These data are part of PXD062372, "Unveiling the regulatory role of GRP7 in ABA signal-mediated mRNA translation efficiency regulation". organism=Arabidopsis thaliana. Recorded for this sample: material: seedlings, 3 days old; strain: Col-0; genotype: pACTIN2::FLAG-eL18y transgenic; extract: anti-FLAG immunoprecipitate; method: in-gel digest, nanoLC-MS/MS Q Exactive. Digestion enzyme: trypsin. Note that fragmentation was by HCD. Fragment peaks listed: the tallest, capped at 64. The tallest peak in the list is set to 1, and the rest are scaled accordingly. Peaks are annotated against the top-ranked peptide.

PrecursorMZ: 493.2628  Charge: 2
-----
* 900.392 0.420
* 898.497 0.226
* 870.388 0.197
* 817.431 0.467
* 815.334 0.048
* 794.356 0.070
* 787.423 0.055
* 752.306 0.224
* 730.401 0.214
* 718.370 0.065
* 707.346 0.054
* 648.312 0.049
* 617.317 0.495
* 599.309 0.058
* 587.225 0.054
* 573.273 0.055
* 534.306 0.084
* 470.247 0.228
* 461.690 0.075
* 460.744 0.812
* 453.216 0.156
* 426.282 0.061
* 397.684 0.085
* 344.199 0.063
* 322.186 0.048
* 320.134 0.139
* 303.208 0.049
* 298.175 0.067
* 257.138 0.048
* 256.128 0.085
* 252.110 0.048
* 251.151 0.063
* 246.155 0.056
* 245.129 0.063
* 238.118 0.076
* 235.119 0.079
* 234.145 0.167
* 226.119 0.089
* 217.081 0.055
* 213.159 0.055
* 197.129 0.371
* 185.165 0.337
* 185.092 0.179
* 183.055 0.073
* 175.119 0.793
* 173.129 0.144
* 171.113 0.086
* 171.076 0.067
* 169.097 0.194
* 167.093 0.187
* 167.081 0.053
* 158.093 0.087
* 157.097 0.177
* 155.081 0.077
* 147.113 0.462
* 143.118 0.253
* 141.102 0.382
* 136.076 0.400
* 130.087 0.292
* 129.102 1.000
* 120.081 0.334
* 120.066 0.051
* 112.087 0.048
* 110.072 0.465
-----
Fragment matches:
H immonium	110.072
R-17 immonium	112.087
F immonium	120.081
a2	141.102
y1-17	158.093
b2	169.097
y1	175.119
b3-18	238.118
b3	256.128
internal-PSI	298.175
y3-17	453.216
y3	470.247
y4-18	599.309
y4	617.317
y5	730.401
y6	817.431
Possible sequences:
* APSIFTH(cam)R 0.75
Measured neutral mass: 984.511 Da